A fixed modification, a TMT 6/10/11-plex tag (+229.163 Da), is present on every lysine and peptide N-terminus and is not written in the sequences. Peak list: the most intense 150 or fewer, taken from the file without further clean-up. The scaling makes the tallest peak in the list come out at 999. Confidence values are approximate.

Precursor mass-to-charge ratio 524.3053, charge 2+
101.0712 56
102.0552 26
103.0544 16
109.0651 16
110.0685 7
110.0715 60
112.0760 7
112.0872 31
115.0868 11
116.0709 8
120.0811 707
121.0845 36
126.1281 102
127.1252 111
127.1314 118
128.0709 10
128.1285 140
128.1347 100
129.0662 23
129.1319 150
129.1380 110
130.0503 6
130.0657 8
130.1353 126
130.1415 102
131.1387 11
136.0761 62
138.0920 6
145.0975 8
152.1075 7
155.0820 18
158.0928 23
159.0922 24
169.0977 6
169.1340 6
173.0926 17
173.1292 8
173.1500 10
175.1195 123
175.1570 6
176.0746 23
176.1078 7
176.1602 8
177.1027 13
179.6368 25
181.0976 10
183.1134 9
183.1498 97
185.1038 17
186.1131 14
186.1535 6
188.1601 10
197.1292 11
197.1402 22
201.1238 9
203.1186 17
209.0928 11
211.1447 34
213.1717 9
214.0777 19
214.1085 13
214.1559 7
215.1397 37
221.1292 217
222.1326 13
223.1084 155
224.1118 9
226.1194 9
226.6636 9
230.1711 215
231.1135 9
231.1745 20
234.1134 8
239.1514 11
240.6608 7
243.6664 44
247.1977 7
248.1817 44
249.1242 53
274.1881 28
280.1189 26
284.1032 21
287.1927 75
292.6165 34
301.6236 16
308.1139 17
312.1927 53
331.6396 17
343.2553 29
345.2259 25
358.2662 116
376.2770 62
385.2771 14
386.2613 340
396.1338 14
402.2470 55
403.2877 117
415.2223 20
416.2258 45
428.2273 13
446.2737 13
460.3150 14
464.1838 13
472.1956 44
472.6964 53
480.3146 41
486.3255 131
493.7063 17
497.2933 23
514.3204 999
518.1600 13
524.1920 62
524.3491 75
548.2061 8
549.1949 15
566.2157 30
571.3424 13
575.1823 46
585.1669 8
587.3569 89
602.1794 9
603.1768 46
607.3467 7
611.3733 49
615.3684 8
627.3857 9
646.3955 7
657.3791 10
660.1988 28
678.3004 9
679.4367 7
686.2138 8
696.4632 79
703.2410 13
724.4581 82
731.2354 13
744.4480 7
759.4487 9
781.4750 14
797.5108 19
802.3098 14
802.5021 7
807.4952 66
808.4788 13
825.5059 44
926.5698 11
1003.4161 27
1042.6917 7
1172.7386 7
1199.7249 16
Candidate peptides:
* GVQPLTFG: 0.60
* another sequence or form: 0.40
Measured neutral mass: 1046.596 Da
Identified fragments: 514.32 b3, 120.08 imm(F), 386.26 b2, 221.13 internal TF-CO, 230.17 cleaved tag, 223.11 y2, 129.13 reporter ion, 128.13 reporter ion, 486.33 a3, 130.14 reporter ion, 127.13 reporter ion, 358.27 a2, 127.13 reporter ion, 129.14 reporter ion, 126.13 reporter ion, 130.14 reporter ion, 128.13 reporter ion, 183.15 internal PL-CO, 724.46 b5, 696.46 a5, 287.19 b1, 807.50 b6-H2O, 101.07 imm(Q), 312.19 internal PLT, 249.12 internal TF, 611.37 b4, 825.51 b6, 215.14 internal LT, 121.08 imm(F) isotope, 211.14 internal PL, 497.29 b3-NH3, 231.17 cleaved tag isotope, 797.51 a6, 808.48 b6-NH3, 222.13 internal TF-CO isotope, 197.13 internal LT-H2O, 131.14 reporter ion, 231.11 internal TF-H2O, 226.12 internal QP, 224.11 y2 isotope

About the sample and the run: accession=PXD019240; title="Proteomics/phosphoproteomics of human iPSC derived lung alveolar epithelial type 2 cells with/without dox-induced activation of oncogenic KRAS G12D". Organism(s): Homo sapiens. Experimental condition: strain: iPSC line with NKX2-1 GFP and SFTPC tdTomato reporters; material: iPSC-derived alveolar epithelial type 2 cells; genotype: doxycycline-inducible KRAS G12D in AAVS1; extract: whole proteome; tmt mix: doxycycline vs vehicle. Proteins were cut into peptides with trypsin. For these measurements the instrument was Q Exactive HF-X. Where isotope peaks gave a fragment's charge, it was converted to its singly charged m/z.